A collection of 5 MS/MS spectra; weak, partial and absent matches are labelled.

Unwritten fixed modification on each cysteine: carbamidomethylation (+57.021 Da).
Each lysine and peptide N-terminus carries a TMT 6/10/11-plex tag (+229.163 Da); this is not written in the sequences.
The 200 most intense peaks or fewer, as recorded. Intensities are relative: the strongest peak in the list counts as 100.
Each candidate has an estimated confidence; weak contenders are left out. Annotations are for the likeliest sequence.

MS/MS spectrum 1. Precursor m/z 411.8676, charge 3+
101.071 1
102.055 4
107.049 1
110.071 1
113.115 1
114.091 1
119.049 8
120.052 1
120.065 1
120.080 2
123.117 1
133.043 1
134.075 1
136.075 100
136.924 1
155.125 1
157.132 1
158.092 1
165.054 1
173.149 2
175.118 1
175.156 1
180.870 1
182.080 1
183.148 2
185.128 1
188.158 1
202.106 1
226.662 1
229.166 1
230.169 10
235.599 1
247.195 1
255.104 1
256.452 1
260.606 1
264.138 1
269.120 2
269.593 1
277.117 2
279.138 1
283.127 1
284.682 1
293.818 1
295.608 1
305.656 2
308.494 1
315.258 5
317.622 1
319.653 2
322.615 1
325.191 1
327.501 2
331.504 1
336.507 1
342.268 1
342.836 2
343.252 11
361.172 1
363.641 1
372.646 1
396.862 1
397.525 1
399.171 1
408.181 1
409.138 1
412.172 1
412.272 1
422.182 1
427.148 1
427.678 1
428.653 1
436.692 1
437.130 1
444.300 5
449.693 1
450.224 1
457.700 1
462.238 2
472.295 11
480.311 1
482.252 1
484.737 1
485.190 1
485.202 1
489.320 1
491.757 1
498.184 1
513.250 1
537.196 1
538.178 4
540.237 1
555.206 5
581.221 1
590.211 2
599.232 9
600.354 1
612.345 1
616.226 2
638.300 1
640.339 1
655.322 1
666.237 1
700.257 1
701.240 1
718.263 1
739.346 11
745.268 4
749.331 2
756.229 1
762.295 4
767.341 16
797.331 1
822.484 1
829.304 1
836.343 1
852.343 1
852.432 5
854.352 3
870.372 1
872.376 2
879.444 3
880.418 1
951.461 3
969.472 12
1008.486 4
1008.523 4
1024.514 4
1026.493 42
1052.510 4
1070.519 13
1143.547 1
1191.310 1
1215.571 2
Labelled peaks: none made
Candidate sequences: unidentified

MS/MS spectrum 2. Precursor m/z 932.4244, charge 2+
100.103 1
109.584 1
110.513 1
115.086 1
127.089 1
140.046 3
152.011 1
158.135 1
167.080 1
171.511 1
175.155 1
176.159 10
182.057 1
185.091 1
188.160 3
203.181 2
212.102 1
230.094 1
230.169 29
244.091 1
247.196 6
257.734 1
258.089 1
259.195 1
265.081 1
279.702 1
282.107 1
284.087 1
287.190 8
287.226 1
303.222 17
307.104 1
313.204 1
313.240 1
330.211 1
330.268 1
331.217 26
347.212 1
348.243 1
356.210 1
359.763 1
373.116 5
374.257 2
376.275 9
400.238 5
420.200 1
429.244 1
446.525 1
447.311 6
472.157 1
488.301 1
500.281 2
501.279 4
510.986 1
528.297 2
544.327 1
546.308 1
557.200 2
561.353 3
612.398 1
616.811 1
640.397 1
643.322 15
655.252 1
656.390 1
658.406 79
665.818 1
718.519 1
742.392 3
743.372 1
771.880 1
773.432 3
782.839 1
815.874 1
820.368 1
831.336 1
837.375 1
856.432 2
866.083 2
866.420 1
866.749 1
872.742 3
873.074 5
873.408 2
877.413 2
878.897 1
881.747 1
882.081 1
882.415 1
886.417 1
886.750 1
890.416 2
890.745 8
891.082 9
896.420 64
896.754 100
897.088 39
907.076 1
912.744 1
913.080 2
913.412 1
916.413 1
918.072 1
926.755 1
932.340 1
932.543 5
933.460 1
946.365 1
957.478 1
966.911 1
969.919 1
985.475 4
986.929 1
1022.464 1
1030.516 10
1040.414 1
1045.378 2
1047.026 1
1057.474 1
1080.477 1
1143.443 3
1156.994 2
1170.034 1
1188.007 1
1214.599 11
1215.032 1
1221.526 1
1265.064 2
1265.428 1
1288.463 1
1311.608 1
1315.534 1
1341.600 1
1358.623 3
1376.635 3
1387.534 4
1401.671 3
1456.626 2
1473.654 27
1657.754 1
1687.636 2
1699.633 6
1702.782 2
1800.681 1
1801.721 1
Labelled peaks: none made
Candidate sequences: unknown

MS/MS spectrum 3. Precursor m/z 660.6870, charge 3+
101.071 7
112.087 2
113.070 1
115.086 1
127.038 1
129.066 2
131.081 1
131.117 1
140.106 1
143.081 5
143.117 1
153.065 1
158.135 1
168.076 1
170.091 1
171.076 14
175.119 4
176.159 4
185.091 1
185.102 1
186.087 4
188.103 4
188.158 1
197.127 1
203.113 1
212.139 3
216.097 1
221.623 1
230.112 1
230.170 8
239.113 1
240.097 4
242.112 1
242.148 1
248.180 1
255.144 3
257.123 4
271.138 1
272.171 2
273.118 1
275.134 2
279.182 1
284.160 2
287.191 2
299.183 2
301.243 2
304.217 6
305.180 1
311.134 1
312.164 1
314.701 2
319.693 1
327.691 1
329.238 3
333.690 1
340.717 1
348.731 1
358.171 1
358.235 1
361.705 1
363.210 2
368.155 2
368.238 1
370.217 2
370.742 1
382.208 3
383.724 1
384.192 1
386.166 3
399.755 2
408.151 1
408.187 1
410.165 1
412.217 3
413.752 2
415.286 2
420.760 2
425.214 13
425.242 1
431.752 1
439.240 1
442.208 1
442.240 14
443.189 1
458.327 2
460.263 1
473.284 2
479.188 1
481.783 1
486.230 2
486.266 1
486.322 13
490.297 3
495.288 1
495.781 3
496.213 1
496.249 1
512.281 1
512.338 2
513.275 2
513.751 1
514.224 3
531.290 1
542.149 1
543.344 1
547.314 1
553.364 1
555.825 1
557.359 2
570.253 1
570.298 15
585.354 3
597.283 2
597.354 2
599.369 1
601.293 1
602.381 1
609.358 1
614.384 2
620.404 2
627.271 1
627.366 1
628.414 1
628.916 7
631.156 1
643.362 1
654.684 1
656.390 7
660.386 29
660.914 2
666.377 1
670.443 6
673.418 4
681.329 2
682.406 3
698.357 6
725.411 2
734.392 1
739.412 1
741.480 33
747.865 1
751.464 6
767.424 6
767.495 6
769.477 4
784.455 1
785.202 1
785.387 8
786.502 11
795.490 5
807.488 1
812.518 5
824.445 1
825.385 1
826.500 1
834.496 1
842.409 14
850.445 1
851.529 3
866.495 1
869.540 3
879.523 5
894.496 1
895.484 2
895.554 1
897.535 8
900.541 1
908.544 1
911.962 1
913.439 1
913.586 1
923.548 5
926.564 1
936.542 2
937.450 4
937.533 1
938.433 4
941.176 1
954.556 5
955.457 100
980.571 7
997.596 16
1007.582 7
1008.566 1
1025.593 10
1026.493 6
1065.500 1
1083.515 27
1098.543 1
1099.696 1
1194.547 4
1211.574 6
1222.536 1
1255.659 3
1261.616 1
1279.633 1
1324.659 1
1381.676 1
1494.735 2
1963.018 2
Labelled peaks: none made
Candidate sequences: unknown

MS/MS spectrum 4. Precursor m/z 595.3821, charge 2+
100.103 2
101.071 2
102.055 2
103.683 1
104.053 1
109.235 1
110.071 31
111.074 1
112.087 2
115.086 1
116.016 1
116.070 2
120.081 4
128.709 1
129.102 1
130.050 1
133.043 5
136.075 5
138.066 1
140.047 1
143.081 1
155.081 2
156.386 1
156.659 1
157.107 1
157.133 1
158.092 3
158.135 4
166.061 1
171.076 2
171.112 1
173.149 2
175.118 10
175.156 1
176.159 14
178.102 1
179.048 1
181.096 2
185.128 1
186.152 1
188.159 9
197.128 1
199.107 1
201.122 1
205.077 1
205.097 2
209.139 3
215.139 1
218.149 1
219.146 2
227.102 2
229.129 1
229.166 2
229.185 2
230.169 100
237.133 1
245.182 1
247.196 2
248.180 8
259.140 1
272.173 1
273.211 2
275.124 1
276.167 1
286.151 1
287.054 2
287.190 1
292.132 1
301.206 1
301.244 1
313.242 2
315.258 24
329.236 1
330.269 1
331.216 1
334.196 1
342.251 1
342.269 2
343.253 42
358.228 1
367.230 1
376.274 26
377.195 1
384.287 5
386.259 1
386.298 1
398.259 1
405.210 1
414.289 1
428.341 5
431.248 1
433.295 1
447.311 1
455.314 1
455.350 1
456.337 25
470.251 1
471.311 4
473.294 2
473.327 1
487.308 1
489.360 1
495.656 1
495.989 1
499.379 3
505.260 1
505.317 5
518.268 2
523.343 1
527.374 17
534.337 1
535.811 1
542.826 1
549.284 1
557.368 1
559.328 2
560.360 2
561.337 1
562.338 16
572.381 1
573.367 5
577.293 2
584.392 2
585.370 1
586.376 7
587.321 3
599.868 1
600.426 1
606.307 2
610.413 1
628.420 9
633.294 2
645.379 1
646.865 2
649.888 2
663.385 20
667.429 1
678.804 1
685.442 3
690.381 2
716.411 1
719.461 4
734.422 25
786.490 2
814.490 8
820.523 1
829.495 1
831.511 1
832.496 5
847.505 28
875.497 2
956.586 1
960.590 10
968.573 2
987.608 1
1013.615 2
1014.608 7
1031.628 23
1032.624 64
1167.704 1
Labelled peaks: y1 (376.274), y2 (505.317), y3 (562.338), y4 (663.385), y5 (734.422), y6 (847.505), b1 (343.253), b2 (456.337), b3 (527.374), b4 (628.420), b5 (685.442), b6 (814.490), y2-H2O (487.308), y4-H2O (645.379), y5-H2O (716.411), y6-H2O (829.495), b4-H2O (610.413), b5-H2O (667.429), a1 (315.258), a2 (428.341), a3 (499.379), a4 (600.426), a6 (786.490), parent-H2O++ (586.376), Imm-E (102.055), tag ion (230.169)
Candidate sequences:
  LLATGEK (prob. 90%)
Precursor mass error: +1.1 ppm
Species: Nematostella vectensis

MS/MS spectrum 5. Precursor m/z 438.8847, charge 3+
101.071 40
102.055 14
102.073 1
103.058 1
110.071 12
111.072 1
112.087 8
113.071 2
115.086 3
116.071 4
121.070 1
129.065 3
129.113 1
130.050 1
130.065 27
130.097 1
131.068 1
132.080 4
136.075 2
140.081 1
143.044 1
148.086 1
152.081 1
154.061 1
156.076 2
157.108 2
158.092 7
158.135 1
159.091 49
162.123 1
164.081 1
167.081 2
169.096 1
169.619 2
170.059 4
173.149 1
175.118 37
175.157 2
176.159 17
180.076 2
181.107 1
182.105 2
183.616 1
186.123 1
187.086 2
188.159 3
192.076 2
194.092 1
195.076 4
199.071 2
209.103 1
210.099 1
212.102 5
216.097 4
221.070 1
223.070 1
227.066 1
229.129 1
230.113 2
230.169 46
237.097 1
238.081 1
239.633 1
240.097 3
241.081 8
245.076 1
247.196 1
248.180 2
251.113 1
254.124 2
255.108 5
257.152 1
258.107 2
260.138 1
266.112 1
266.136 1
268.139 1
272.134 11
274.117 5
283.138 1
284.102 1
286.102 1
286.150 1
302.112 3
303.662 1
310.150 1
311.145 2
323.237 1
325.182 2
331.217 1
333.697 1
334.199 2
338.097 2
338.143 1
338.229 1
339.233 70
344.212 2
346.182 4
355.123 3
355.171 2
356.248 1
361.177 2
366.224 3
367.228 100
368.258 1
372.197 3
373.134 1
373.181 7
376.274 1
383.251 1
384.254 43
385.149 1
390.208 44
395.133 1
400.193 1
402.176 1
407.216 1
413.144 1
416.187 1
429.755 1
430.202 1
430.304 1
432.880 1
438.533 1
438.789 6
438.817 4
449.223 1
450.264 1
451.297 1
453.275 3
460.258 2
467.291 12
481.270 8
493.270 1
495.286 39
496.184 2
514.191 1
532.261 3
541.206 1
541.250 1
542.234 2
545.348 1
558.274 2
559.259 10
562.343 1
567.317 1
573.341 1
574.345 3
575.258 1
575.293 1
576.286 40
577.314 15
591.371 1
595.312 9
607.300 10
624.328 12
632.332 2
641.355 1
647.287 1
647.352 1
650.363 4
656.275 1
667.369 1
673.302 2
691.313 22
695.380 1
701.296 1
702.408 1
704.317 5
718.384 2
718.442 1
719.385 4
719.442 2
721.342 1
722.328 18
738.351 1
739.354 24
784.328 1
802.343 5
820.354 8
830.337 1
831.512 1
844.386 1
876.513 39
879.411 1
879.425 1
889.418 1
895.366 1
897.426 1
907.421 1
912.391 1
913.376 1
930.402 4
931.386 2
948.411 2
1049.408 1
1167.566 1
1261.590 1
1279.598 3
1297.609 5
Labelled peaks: y1 (175.118), y3 (390.208), y4 (576.286), y5 (691.313), y6 (820.354), y7 (948.411), b1 (367.228), b2 (495.286), b3 (624.328), b4 (739.354), y1-H2O (157.108), y1-NH3 (158.092), y2-NH3 (272.134), y3-H2O (372.197), y3-NH3 (373.181), y4-H2O (558.274), y4-NH3 (559.259), y5-H2O (673.302), y6-H2O (802.343), y7-H2O (930.402), y7-NH3 (931.386), b2-NH3++ (239.633), b3-NH3 (607.300), b3-H2O++ (303.662), b4-H2O (721.342), b4-NH3 (722.328), b4-H2O++ (361.177), b5-H2O (907.421), a1 (339.233), a2 (467.291), parent-H2O+++ (432.880), internal TN (216.097), internal ED-H2O (227.066), internal QE-CO (230.113), internal QE-H2O (240.097), internal ED (245.076), internal QE (258.107), internal DW-CO (274.117), internal DW (302.112), internal QED-H2O (355.123), internal QED (373.134), internal WTN (402.176), Imm-Q (101.071), Imm-E (102.055), Imm-H (110.071), Imm-R-NH3 (112.087), Imm-R (129.113), Imm-W (159.091), tag ion (230.169), Imm-Q 13C (102.073), Imm-E 13C (103.058)
Candidate sequences:
  HQEDWTNR (prob. 98%)
Precursor mass error: +0.5 ppm
Species: Nematostella vectensis

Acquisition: Sample origin: Nematostella vectensis. Digested with trypsin. Instrument: Q Exactive.